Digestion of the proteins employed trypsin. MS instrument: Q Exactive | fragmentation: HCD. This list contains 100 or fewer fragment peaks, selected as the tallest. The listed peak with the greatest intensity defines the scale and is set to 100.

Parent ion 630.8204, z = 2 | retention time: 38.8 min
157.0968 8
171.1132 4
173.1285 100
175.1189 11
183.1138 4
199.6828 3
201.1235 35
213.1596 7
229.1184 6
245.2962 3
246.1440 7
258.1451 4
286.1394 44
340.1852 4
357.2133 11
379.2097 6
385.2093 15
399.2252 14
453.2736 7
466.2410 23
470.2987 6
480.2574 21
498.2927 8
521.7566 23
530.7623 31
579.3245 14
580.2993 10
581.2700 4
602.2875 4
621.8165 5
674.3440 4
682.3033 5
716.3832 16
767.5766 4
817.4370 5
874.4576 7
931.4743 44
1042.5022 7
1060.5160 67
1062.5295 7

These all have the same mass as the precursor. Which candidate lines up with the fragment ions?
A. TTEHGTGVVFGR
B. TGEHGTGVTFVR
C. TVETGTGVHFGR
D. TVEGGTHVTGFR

D - TVEGGTHVTGFR.

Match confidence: 0.99
Fragment matches: 173.1285: a2+, 1060.5160: y10+, 931.4743: y9+, 286.1394: VEG internal, 201.1235: b2+, 530.7623: y10++, 521.7566: y10-H2O++, 466.2410: y9++, 480.2574: y4+, 716.3832: y6+, 579.3245: y5+, 175.1189: y1+, 580.2993: y11++, 1042.5022: y10-H2O+, 874.4576: y8+, 379.2097: y3+, 229.1184: VE internal, 817.4370: y7+, 621.8165: p-H2O++, 183.1138: b2-H2O+, 258.1451: VTG internal